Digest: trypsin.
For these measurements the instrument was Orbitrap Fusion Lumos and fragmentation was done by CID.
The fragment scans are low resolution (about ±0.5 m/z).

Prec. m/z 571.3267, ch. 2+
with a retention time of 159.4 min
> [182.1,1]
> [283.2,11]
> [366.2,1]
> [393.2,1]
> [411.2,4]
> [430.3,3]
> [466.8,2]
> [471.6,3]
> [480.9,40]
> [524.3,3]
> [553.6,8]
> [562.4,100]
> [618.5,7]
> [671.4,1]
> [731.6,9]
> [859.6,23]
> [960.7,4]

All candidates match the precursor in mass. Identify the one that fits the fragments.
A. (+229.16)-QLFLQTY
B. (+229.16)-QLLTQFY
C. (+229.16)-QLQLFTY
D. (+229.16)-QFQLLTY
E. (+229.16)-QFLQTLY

(A)
Matched b and y fragment ions: 10 for A, 4 for B, 7 for C, 4 for D and 4 for E.

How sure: very strong
Fragment ions: 182.1 y1, 283.2 y2, 393.2 y3-H2O, 411.2 y3, 524.3 y4, 562.4 parent-H2O(2+), 618.5 b3, 671.4 y5, 731.6 b4, 859.6 b5, 960.7 b6